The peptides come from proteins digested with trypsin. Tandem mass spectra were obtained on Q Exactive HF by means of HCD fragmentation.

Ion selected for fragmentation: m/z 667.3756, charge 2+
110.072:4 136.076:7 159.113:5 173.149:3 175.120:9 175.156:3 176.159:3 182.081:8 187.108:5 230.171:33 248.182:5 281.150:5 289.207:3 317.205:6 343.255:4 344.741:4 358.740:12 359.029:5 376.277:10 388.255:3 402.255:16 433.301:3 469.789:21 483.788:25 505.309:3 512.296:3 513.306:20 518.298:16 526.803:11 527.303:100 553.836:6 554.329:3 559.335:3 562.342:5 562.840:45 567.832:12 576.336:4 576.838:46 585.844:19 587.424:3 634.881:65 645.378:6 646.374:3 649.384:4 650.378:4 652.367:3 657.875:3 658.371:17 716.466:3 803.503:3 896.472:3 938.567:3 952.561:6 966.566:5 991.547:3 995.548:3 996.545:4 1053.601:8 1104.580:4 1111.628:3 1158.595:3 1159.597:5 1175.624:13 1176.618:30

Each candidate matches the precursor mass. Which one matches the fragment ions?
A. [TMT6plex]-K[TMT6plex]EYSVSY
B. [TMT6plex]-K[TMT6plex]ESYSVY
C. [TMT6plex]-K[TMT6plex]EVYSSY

The answer is B.

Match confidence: strong, 95%
Labelled peaks: Y immonium (136.076), y1 (182.081), cleaved tag (230.171), y2 (281.150), b4++ (483.788), b5-H2O++ (518.298), b5++ (527.303), b6-H2O++ (567.832), b6++ (576.838), b1 (587.424), prec-H2O++ (658.371), b2 (716.466), b3 (803.503), a4 (938.567), b4 (966.566), b5 (1053.601)